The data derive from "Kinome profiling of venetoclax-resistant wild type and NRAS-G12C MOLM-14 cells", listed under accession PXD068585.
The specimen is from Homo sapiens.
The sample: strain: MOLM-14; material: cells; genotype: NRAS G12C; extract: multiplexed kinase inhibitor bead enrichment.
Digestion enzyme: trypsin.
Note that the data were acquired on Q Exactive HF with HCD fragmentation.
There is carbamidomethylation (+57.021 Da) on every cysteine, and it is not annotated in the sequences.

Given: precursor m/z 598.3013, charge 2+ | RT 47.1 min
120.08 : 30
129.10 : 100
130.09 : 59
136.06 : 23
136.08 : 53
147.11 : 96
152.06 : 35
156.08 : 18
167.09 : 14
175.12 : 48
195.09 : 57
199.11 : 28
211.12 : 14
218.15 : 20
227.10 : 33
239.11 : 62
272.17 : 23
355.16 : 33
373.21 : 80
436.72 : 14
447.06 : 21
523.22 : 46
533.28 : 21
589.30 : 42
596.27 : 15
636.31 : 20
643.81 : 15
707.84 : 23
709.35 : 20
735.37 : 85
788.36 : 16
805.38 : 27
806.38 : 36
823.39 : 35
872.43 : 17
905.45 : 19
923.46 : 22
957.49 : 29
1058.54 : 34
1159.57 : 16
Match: HTLDELNPQ(+0.98)K
Confidence: 95%
Calculated monoisotopic mass: 1194.5881 Da; Mass error: -0.0 ppm; Bonds covered: 6 of 9; Protein: 5'-AMP-activated protein kinase catalytic subunit alpha-1 (PRKAA1, Q13131); Position in protein: 387-396; Taxon: Homo sapiens; Precursor neutral mass: 1194.588 Da; Residues the ladder does not order: L3-E5, P8-Q9
Fragment matches: 129.10 y1-H2O, 147.11 y1, 373.21 y3, 239.11 b2, 130.09 y1-NH3, 589.30 parent-H2O++, 823.39 b7, 1058.54 y9, 957.49 y8, 805.38 b7-H2O, 709.35 b6, 596.27 b5, 211.12 a2